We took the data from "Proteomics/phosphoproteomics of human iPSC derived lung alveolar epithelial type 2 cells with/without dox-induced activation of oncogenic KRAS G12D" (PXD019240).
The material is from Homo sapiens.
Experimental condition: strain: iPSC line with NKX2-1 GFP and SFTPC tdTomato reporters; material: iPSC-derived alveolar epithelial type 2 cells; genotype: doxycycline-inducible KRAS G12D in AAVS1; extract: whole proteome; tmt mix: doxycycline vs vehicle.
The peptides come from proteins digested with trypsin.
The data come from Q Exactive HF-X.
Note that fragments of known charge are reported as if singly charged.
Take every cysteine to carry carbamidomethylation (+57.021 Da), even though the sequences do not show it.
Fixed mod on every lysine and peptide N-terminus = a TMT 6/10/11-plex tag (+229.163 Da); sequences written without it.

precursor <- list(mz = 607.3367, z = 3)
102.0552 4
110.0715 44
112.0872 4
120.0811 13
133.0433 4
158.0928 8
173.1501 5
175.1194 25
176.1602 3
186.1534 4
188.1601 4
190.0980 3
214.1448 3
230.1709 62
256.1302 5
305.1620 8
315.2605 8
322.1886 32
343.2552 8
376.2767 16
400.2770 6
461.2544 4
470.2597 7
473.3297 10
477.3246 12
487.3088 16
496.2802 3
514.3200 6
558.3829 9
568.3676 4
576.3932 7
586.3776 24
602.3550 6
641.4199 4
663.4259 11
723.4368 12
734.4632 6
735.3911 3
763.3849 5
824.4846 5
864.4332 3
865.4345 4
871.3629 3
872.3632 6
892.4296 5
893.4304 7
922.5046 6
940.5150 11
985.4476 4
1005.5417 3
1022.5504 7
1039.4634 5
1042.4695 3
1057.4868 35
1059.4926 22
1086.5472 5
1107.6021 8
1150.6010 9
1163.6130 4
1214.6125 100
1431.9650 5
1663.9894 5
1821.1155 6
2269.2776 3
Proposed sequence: GLSVHTDM[Oxidation]ASVTK
Est. probability: 98%
Chemical formula: C72[13C]8H136N18[15N]2O25S; Theoretical neutral mass: 1818.9915 Da; Intensity explained: 37%; Backbone bonds with an ion: 11 of 12; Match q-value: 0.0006; Source protein: Segment polarity protein dishevelled homolog DVL-2 (DVL2, O14641); Protein's organism: Homo sapiens; Neutral mass: 1818.988 Da; Residues the ladder does not order: G1-L2
Fragment assignments:
y1	376.2767
y2	477.3246
y3	576.3932
y4	663.4259
y5	734.4632
b2	400.2770
b3	487.3088
b4	586.3776
b5	723.4368
b6	824.4846
b7²⁺	470.2597
b8	1086.5472
y3-H2O	558.3829
b4-H2O	568.3676
b7-H2O²⁺	461.2544
b8-CH4SO	1022.5504
imm(H)	110.0715
whole tag	230.1709